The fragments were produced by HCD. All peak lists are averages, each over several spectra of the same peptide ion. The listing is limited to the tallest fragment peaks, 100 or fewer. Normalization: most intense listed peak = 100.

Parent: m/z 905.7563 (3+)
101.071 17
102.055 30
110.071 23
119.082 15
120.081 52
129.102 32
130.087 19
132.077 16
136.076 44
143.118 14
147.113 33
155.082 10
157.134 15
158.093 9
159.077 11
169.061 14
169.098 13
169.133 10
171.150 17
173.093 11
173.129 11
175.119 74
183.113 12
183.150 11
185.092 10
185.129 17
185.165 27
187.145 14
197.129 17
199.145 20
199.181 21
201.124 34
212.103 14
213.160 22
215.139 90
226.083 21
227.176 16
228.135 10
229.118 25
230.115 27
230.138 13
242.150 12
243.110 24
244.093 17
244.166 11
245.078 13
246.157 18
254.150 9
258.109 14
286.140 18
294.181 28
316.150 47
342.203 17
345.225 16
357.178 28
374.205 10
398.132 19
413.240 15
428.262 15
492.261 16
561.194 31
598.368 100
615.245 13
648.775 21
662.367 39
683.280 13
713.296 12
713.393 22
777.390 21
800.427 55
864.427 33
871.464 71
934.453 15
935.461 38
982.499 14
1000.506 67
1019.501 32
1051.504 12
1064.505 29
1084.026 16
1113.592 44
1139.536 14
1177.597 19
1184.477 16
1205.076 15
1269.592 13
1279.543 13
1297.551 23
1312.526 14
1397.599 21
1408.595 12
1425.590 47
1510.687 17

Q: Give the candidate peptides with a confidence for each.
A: IENQEGLNNFDEILEASDGIM[Oxidation]VAR, carrying a sodium ion in place of a proton (+21.982 Da) at an undetermined site
Match confidence: 0.99

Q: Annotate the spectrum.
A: 101.071 is imm. Q, 102.055 is imm. E, 120.081 is imm. F, 158.093 is y1-NH3+, 175.119 is y1+, 215.139 is a2+, 246.157 is y2+, 286.140 is internal DGI, 345.225 is y3+, 357.178 is b3+, 428.262 is y4-CH4SO+, 492.261 is y4+, 598.368 is y6-CH4SO+, 662.367 is y6+, 713.393 is y7-CH4SO+, 777.390 is y7+, 800.427 is y8-CH4SO+, 864.427 is y8+, 871.464 is y9-CH4SO+, 935.461 is y9+, 1000.506 is y10-CH4SO+, 1019.501 is y19-CH4SO++, 1051.504 is y19++, 1064.505 is y10+, 1113.592 is y11-CH4SO+, 1177.597 is y11+, 1397.599 is a12+, 1425.590 is b12+

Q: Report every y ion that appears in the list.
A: y1, y2, y3, y4, y6, y7, y8, y9, y10, y11 and y19.

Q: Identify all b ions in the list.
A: b3 and b12.

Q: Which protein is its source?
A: Pyruvate kinase I (pykF, P0AD61), residues 221 to 244.

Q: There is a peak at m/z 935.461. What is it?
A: m/z 935.461 is y9+: the last 9 residues (ASDGIMVAR), charge 1+.